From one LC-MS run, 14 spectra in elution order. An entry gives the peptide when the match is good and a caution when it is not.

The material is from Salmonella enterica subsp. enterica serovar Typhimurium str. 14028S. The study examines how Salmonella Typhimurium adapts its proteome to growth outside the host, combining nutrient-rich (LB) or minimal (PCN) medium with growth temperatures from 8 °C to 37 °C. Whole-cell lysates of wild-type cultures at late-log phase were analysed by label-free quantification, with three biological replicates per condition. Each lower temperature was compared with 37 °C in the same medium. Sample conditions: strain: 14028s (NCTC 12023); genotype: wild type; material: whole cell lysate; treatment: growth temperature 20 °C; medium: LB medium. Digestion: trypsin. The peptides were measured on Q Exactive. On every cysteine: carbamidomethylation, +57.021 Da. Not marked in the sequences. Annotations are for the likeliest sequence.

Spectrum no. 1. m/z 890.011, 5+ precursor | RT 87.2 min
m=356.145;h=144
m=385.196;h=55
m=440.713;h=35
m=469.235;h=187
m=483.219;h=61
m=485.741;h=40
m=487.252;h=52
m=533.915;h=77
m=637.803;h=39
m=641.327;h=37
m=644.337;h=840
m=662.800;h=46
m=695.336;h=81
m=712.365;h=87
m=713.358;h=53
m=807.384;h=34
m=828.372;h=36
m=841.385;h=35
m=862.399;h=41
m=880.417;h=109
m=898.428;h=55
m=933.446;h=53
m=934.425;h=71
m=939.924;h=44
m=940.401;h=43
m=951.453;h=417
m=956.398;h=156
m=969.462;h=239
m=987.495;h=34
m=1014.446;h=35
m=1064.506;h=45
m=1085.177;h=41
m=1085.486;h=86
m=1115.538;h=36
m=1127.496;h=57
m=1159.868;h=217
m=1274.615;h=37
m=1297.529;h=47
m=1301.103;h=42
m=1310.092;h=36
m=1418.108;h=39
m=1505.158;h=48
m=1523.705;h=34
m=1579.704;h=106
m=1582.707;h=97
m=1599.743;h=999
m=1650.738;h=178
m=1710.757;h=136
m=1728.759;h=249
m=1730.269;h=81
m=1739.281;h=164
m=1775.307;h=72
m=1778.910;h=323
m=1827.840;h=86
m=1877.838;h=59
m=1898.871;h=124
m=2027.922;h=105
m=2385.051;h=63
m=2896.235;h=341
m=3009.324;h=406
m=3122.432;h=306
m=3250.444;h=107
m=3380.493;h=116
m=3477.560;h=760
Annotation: 356.145 PEE internal, 440.713 b8-H2O++, 469.235 b4-H2O, 483.219 PEGQA internal, 487.252 b4, 533.915 y14+++, 644.337 y5, 662.800 b12++, 695.336 b6-H2O, 713.358 b6, 841.385 y22+++, 880.417 b8-H2O, 898.428 b8, 951.453 b9-H2O, 969.462 b9, 1014.446 y18++, 1115.538 y9, 1127.496 y29+++, 1159.868 y30+++, 1301.103 b23-H2O++, 1310.092 b23++, 1505.158 y26++, 1582.707 y14-NH3, 1599.743 y14, 1710.757 y15-H2O, 1728.759 y15, 1730.269 y30-H2O++, 1739.281 y30++, 1827.840 y16, 1898.871 y17, 2027.922 y18, 2385.051 y21, 2896.235 y25, 3009.324 y26, 3122.432 y27, 3380.493 y29, 3477.560 y30
Match: EQKTPEGQAPEEIIMDQHEEVEAVEPNDSAEQVDPRDEK
How sure: very likely, 90%
Modifications: none

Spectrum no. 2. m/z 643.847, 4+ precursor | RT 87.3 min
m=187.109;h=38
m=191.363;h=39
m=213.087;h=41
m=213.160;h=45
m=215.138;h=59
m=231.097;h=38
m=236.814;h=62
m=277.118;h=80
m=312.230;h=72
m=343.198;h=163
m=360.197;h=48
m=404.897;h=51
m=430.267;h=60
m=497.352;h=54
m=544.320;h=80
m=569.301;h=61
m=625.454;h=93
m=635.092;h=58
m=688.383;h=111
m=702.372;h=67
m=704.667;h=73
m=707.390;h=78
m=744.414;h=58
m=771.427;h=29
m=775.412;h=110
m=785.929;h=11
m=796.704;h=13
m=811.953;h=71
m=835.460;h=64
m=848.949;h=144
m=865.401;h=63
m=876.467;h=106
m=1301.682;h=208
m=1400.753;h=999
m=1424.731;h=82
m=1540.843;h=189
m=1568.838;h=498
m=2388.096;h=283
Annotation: 213.160 LV internal, 215.138 LT internal, 688.383 y6, 775.412 y7, 848.949 b15++, 876.467 y8, 1301.682 b11, 1400.753 b12, 1540.843 a14, 1568.838 b14
Match: MLVDRGCRLTVVPAQTSAEEVLK
How sure: very likely, 90%
Modifications: only the fixed ones

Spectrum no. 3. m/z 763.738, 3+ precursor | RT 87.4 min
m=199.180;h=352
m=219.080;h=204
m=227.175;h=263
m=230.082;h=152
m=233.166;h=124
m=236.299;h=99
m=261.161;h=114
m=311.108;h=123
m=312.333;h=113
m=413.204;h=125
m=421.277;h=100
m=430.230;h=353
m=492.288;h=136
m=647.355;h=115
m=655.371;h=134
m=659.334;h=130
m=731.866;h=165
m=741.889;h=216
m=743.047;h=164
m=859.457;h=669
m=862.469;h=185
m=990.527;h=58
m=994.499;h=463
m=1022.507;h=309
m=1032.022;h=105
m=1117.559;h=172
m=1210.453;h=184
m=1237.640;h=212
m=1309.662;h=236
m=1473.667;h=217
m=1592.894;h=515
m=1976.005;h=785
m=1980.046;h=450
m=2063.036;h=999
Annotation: 199.180 a2, 227.175 b2, 413.204 SPEV internal, 430.230 y8++, 859.457 y8, 1022.507 y9, 1032.022 y19++, 1976.005 y18, 2063.036 y19
Match: LLSPEVANDKSLYPDAQTISK
How sure: toss-up, 60%

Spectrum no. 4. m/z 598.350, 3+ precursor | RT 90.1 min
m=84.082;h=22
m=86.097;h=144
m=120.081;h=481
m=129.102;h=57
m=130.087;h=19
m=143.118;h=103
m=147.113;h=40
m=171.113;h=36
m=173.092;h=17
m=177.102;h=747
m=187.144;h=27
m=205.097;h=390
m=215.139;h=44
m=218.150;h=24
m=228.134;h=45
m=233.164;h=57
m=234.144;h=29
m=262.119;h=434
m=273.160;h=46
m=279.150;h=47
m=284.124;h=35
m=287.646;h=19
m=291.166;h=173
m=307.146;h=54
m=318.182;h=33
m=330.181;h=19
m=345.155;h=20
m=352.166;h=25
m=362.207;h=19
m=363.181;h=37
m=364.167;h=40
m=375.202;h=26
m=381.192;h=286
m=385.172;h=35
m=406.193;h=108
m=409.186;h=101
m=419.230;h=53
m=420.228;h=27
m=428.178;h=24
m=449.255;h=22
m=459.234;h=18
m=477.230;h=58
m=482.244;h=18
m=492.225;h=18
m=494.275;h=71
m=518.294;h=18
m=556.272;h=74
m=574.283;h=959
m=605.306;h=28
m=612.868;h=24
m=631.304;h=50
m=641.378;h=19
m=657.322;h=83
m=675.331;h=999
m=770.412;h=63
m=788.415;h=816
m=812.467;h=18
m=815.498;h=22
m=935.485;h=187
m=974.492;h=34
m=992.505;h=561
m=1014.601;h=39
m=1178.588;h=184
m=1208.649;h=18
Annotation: 84.082 K-NH3 immonium, 86.097 L/I immonium, 129.102 y1-H2O, 130.087 y1-NH3, 143.118 a2, 147.113 y1, 171.113 b2, 218.150 y2, 228.134 b3, 494.275 b6-H2O, 518.294 y5, 612.868 y12++, 641.378 y13++, 815.498 y8, 1014.601 y10
Match: AVGAVNGPIAQAILGKDAK
How sure: very likely, 90%
Modifications: none
Looks chimeric with: GFGFITPADGSK, charge 2, m/z 598.80; its peaks: 205.097 b2, 234.144 y2, 262.119 b3, 291.166 y3, 406.193 y4, 409.186 b4, 477.230 y5, 574.283 y6, 675.331 y7, 788.415 y8, 935.485 y9, 992.505 y10

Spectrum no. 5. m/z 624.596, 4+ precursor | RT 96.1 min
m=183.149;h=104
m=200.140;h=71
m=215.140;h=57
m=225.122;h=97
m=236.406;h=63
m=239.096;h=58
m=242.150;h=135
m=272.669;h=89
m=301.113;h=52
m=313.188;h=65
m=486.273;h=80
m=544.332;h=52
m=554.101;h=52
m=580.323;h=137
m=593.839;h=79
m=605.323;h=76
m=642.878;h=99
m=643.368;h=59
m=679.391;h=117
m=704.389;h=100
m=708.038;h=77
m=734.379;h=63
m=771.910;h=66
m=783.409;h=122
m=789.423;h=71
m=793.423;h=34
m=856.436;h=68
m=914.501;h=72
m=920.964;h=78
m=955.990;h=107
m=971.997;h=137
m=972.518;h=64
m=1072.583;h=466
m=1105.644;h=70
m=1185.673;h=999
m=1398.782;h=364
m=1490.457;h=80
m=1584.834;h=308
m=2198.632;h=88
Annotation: 215.140 LT internal, 225.122 b2-NH3, 242.150 b2, 272.669 y4++, 301.113 GEN internal, 313.188 b3, 486.273 y8++, 544.332 y4, 642.878 y11++, 1072.583 y9, 1185.673 y10, 1398.782 y12, 1584.834 y14
Match: LQALKDELGENVLTAQLDVRNR
How sure: very likely, 90%
Modifications: none

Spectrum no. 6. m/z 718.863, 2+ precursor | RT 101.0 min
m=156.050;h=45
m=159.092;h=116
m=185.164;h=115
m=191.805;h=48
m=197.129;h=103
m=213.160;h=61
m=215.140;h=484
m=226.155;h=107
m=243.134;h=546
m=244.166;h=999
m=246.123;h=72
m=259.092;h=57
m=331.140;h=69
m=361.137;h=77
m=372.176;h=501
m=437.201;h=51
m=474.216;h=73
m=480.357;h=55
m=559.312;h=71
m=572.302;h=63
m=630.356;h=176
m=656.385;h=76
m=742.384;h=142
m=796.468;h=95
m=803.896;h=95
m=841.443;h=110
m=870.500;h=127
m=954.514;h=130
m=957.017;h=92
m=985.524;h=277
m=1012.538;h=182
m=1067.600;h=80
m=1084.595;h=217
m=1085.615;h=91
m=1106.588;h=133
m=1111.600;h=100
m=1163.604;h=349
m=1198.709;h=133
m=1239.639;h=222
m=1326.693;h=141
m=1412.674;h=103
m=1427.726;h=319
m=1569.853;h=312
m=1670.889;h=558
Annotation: 159.092 W immonium, 246.123 a2, 331.140 b3, 630.356 y6, 1106.588 y10, 1163.604 y11
Match: SWGAEYIAADVVR
How sure: very likely, 90%
Modifications: none
Looks chimeric with: LEEITSGDLIVDGLKVNDPK, charge 3, m/z 719.06; its peaks: 243.134 b2, 244.166 y2, 372.176 b3, 572.302 y5, 870.500 y8, 985.524 y9, 1084.595 y10, 1569.853 y15, 1670.889 y16

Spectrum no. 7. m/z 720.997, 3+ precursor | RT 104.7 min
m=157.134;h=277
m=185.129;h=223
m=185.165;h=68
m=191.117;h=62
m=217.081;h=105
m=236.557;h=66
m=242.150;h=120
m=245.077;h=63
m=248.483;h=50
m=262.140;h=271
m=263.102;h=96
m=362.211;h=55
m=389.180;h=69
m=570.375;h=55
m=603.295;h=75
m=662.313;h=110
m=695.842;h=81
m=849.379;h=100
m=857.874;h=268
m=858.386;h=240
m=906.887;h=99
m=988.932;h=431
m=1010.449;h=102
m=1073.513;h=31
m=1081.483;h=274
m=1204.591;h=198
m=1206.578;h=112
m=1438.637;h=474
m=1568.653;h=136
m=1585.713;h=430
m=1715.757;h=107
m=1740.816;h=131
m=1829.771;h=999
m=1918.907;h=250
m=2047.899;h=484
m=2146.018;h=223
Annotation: 157.134 a2, 185.129 b2, 217.081 DE-CO internal, 242.150 LAG internal, 245.077 DE internal, 262.140 y2, 263.102 FD internal, 662.313 y12++, 849.379 y15-NH3++, 857.874 y15++, 906.887 y16-NH3++, 988.932 y17++, 1010.449 y9, 1081.483 y10, 1438.637 y13, 1585.713 y14, 1829.771 y16, 2047.899 y18
Match: LAFDEFDELAGDRAYADDK
How sure: near certain, 99%
Modifications: none

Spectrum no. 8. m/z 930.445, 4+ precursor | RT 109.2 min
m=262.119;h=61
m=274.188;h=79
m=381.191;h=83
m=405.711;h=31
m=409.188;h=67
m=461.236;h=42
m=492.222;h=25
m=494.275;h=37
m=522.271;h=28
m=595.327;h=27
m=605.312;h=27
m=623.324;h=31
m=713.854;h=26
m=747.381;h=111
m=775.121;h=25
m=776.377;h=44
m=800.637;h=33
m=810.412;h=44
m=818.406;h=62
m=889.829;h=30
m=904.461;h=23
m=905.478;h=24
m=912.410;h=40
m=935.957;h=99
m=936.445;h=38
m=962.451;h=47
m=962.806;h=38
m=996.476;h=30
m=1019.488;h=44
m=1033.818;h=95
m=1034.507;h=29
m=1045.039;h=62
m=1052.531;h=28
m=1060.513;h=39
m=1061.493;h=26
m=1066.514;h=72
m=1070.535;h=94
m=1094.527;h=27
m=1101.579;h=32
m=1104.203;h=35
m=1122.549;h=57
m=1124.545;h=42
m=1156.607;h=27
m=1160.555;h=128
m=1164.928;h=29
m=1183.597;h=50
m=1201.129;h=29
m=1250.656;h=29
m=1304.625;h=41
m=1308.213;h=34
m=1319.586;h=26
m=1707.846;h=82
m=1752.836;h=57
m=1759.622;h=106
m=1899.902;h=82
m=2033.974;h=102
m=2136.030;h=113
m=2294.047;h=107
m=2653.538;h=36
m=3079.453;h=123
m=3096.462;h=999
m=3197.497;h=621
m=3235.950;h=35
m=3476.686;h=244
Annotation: 262.119 b3, 381.191 a4, 409.188 b4, 461.236 y4, 494.275 a5, 522.271 b5, 595.327 a6, 605.312 b6-H2O, 623.324 b6, 776.377 y7, 904.461 y8, 1066.514 y29+++, 1104.203 y30+++, 1124.545 y10, 1304.625 y23-NH3++, 1319.586 b13-H2O, 1752.836 y16, 1899.902 y17, 2136.030 y19, 3079.453 y28-NH3, 3096.462 y28, 3197.497 y29
Match: GFGFITPDDGSKDVFVHFSAIQNDGYKSLDEGQK
How sure: very likely, 90%
Modifications: none
Looks chimeric with: EIPNEVRVDPYLCTYYYEINNQKAPFNDVR, charge 4, m/z 930.70; its peaks: 274.188 y2, 747.381 y6, 1052.531 b9, 1707.846 y14, 2033.974 y16

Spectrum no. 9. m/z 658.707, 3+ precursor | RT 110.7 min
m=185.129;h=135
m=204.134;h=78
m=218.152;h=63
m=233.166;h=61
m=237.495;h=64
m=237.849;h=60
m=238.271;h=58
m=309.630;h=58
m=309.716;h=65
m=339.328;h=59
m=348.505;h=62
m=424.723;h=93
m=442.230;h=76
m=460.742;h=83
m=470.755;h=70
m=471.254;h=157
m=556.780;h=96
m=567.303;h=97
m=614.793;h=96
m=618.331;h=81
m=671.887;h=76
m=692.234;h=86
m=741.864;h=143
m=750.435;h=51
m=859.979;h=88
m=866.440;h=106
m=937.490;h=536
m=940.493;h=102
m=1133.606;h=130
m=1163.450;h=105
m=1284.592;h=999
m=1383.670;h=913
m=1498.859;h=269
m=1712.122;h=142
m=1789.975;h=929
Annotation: 185.129 b2, 204.134 y2, 671.887 y12++, 859.979 y16++, 1498.859 y14, 1789.975 y17
Match: AIAGYGVALDLTLRDIQGK
How sure: very likely, 90%
Modifications: none

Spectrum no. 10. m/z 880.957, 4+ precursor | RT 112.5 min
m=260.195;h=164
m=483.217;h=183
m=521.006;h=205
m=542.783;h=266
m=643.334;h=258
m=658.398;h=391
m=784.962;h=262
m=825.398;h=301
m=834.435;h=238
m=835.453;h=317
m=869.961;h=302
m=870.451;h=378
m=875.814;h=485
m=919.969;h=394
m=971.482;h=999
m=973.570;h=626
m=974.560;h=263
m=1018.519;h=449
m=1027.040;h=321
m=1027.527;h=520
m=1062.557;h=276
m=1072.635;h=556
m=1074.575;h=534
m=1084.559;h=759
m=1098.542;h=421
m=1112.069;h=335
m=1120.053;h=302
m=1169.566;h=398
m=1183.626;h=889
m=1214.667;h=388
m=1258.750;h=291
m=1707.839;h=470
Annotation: 260.195 y2, 542.783 b10++, 834.435 y15++, 869.961 y16++, 971.482 b9, 1018.519 y19-NH3++, 1027.040 y19++, 1062.557 y20++, 1084.559 b10, 1098.542 y31+++, 1120.053 y21++, 1183.626 b11
Match: KVANDQSIDLVVDANTVAYNSSDVKDITADVLK
How sure: very likely, 90%
Modifications: none

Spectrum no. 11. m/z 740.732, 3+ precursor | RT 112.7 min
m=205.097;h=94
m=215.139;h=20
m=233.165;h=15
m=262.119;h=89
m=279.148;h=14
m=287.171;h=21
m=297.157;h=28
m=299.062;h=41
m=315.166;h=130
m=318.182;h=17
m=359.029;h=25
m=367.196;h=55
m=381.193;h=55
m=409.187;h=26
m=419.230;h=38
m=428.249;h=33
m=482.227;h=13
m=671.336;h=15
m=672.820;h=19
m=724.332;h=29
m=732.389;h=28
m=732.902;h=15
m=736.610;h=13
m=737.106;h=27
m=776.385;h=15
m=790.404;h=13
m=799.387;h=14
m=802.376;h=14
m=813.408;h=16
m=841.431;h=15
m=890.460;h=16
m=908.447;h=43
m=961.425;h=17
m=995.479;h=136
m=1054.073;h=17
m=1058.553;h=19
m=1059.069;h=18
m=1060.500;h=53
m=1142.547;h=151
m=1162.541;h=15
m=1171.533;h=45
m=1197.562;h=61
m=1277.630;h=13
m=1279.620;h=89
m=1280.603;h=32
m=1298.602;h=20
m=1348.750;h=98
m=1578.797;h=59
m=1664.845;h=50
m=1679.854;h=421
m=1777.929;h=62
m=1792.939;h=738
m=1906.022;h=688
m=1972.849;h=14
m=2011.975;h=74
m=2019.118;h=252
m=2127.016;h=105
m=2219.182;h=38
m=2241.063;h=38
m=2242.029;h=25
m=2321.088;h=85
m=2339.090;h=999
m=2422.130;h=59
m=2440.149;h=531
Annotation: 215.139 LT internal, 287.171 a3, 297.157 b3-H2O, 315.166 b3, 428.249 b4, 732.389 y12++, 1348.750 y11, 1578.797 y13, 1679.854 y14, 1792.939 y15, 1906.022 y16, 2019.118 y17
Match: NSLLLTDDAREVFQMALRK
How sure: very likely, 90%
Modifications: none
Looks chimeric with: GFGFITPDDGSKDVFVHFSAIQNDGYK, charge 4, m/z 741.11; its peaks: 205.097 b2, 262.119 b3, 367.196 y3, 409.187 b4, 482.227 y4, 908.447 y8, 995.479 y9, 1142.547 y10, 2011.975 y18, 2127.016 y19, 2242.029 y20, 2339.090 y21, 2440.149 y22

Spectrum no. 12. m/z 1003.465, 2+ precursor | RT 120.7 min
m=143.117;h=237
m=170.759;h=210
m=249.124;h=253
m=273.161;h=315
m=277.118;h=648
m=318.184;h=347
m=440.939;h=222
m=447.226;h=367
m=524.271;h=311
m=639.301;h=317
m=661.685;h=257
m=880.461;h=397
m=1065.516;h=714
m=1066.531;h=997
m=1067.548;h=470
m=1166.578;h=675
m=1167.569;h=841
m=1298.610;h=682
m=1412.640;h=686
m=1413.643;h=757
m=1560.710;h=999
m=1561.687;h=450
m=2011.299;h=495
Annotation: 143.117 a2, 318.184 b3, 447.226 b4, 524.271 y4, 639.301 y5, 1065.516 y9, 1166.578 y10, 1412.640 y12, 1413.643 y12 iso1
Match: GLFEFDMTGQQLDDYVK
How sure: very likely, 90%
Modifications: none

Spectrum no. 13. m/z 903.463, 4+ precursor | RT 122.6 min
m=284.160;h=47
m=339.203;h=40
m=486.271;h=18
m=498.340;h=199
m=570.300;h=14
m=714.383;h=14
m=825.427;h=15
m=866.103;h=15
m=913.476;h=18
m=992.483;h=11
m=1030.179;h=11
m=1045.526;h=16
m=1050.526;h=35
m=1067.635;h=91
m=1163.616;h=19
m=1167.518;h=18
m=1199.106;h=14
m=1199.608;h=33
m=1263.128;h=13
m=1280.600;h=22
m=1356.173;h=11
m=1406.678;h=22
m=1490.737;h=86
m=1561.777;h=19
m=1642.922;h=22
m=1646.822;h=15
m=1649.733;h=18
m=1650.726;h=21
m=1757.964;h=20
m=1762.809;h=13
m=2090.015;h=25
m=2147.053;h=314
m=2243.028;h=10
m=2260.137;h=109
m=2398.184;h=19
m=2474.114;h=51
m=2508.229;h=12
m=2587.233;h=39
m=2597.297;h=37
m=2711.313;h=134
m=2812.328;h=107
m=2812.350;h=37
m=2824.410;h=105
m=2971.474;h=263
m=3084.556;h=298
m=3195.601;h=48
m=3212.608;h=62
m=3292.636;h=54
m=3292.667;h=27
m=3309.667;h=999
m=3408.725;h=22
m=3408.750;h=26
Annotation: 284.160 b3-H2O, 339.203 PQI internal, 486.271 PQIF internal, 498.340 y4, 714.383 PQIFID internal, 866.103 y24+++, 1045.526 y19++, 1067.635 y10, 1199.106 y22++, 1199.608 y22++ iso1, 1263.128 y23++, 1356.173 y25++, 1490.737 b28-H2O++, 1642.922 y15, 1646.822 y30-NH3++, 1757.964 y16, 2090.015 y19, 2147.053 y20, 2260.137 y21, 2508.229 y23-NH3, 2711.313 y25, 2824.410 y26, 2971.474 y27, 3084.556 y28, 3195.601 y29-NH3, 3212.608 y29, 3292.636 y30-NH3, 3309.667 y30, 3408.725 y31
Match: TTVPQIFIDAQHIGGCDDLYALDARGGLDPLLR
How sure: near certain, 99%
Modifications: only the fixed ones

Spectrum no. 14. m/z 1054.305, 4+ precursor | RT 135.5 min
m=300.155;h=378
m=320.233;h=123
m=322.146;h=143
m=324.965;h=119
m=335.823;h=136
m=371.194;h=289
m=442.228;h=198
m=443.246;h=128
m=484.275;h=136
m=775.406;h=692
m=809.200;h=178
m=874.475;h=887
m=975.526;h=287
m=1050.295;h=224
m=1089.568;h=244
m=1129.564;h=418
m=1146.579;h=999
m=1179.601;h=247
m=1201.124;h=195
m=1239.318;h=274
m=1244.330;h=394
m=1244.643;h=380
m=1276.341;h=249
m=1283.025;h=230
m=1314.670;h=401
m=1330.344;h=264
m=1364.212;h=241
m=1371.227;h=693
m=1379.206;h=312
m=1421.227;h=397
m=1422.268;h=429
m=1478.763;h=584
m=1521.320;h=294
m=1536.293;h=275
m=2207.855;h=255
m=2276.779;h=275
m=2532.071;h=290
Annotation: 300.155 b3, 371.194 b4, 484.275 b5, 775.406 y7, 874.475 y8, 975.526 y9, 1089.568 y10, 1129.564 y11-NH3, 1146.579 y11, 1244.330 y35+++, 1364.212 y26-H2O++, 1421.227 b27++
Match: IDAALAQVDTLRSDLGAVQNRFNSAITNLGNTVNNLTSAR
How sure: toss-up, 60%